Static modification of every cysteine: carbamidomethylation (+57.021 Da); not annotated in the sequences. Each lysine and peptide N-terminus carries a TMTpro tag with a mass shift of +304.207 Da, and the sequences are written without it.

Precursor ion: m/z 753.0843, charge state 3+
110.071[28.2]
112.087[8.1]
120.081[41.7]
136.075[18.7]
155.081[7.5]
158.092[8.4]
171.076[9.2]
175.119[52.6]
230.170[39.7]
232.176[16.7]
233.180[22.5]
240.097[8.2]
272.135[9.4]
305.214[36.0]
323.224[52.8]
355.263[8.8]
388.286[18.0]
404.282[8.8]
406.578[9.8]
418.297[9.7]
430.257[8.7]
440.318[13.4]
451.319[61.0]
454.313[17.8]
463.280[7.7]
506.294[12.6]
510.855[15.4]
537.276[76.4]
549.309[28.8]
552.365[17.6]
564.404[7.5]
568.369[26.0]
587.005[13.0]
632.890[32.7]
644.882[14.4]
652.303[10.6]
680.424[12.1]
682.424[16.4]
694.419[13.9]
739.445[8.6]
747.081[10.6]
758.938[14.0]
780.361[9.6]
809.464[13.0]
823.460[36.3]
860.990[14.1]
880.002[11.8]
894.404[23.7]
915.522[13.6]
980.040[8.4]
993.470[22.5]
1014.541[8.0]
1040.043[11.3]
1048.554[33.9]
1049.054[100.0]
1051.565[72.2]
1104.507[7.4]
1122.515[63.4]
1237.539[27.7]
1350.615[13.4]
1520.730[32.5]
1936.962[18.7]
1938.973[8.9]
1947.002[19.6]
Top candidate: KGLIDEVNQDFTNR
ID confidence: 99%
Monoisotopic mass: 2256.2359 Da; Precursor mass error: -2.2 ppm; Explained intensity: 41%; Bonds covered: 10 of 13; Organism: Homo sapiens; Observed mass: 2256.231 Da; Cleavage: one end was not made by the enzyme
Assigned peaks: 112.09 imm(R-NH3), 120.08 imm(F), 158.09 y1-NH3, 175.12 y1, 272.14 y2-NH3, 305.21 intact tag, 454.31 b3^2, 510.86 b4^2, 537.28 y4, 568.37 b5^2, 632.89 b6^2, 652.30 y5, 682.42 b7^2, 739.45 b8^2, 747.08 prec-H2O^3, 780.36 y6, 860.99 b10^2, 894.40 y7, 993.47 y8, 1104.51 y9-H2O, 1122.52 y9, 1237.54 y10, 1350.62 y11, 1520.73 y13

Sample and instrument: The biological source of the sample is Homo sapiens. The digest was prepared with trypsin. For these measurements the instrument was Orbitrap Exploris 480 and fragmentation was done by HCD.